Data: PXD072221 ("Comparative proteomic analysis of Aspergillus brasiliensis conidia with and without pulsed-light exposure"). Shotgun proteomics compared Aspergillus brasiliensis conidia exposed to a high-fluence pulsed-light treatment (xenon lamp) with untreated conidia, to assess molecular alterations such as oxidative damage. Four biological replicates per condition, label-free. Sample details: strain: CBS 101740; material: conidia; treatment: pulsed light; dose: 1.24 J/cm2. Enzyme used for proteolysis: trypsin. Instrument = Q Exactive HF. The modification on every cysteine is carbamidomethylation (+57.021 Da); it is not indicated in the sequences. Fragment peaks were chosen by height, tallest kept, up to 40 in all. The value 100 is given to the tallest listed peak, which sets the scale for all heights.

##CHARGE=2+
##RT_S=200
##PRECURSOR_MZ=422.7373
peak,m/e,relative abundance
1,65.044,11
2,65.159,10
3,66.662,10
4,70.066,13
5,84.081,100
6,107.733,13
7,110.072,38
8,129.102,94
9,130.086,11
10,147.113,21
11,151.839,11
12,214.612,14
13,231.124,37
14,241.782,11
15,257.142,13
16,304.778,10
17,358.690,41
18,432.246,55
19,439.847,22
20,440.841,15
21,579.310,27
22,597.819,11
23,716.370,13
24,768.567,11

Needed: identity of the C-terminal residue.
K = lysine.

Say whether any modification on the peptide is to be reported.
No, none.

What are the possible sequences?
KHFPSTK [confident]

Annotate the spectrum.
84.08  imm(K-NH3)
129.10  y1-H2O
432.25  y4
358.69  y6^2
110.07  imm(H)
579.31  y5
147.11  y1
716.37  y6
70.07  imm(P)
130.09  y1-NH3

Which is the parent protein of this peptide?
ATP citrate synthase (ASPBRDRAFT_113236, A0A1L9V0Q9), residues 541 to 547.